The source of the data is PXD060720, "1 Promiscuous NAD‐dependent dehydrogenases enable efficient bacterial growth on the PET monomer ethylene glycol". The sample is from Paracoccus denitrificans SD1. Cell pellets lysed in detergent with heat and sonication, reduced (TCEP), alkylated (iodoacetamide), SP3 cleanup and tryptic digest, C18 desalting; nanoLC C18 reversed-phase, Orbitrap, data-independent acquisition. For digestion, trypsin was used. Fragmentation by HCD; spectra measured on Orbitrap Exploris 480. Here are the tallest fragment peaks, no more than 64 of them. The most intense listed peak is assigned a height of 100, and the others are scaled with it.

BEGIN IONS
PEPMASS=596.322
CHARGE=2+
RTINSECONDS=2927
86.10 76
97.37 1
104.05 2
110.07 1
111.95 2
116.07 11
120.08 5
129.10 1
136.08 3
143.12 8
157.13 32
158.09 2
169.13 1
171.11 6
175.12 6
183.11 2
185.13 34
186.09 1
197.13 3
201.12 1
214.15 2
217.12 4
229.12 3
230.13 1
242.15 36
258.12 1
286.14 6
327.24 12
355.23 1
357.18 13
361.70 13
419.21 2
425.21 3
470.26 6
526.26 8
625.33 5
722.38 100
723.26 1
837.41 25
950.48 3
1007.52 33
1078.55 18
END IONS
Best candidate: IAGLDPVTSYR (near certain)
Calculated mass: 1190.6295 Da
Share of listed intensity explained: 93%
Order not fixed by the main ion series: S9-Y10
Matched peaks: 86.10 [Imm-L/I] | 136.08 [Imm-Y] | 143.12 [internal GL-28] | 157.13 [a(2)] | 158.09 [y(1)-17] | 169.13 [internal PV-28] | 171.11 [internal GL] | 175.12 [y(1)] | 183.11 [internal VT-18] | 185.13 [b(2)] | 197.13 [internal PV] | 201.12 [internal VT] | 214.15 [a(3)] | 229.12 [internal LD] | 242.15 [b(3)] | 286.14 [internal GLD] | 327.24 [a(4)] | 355.23 [b(4)] | 357.18 [internal AGLD] | 361.70 [y(6)^2] | 419.21 [y(7)^2] | 425.21 [y(3)] | 470.26 [b(5)] | 526.26 [y(4)] | 625.33 [y(5)] | 722.38 [y(6)] | 837.41 [y(7)] | 1007.52 [y(9)] | 1078.55 [y(10)]